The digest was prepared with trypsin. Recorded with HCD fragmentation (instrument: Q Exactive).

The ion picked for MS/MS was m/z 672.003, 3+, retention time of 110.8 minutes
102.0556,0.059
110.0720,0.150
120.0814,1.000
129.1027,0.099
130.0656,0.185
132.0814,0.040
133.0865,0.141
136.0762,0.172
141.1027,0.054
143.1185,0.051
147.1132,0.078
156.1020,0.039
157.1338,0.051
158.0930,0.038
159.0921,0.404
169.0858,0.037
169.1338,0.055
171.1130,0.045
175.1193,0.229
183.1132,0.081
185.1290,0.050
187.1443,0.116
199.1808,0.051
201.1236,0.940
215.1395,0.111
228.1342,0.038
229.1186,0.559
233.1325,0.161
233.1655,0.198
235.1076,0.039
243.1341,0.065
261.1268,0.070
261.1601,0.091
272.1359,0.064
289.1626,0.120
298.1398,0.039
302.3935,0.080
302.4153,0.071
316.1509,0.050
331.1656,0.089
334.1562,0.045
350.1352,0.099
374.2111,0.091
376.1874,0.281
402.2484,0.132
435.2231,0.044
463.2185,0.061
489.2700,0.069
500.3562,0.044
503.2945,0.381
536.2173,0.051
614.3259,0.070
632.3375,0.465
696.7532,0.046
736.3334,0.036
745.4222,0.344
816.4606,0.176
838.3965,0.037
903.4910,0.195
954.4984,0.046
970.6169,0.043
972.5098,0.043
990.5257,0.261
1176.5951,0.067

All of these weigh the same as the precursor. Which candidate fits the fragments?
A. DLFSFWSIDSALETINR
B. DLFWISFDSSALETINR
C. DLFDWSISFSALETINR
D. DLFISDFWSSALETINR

Candidate D, DLFISDFWSSALETINR.

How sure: 0.99
Explained peaks:
y_1 175.1193
y_2 289.1626
y_3 402.2484
y_4 503.2945
y_5 632.3375
y_6 745.4222
y_7 816.4606
y_8 903.4910
y_9 990.5257
y_10 1176.5951
b_2 229.1186
b_3 376.1874
b_4 489.2700
b_7 838.3965
y_1-NH3 158.0930
y_2-NH3 272.1359
y_5-H2O 614.3259
y_9-H2O 972.5098
a_2 201.1236
int. AL-CO 157.1338
int. AL 185.1290
int. TI-CO 187.1443
int. TI 215.1395
int. IN 228.1342
int. LF-CO 233.1655
int. LE 243.1341
int. LF 261.1601
int. ISD-H2O 298.1398
int. ISD 316.1509
int. FW 334.1562
int. SDF 350.1352
int. FISD 463.2185
int. SDFW 536.2173
imm. E 102.0556
imm. F 120.0814
imm. W 159.0921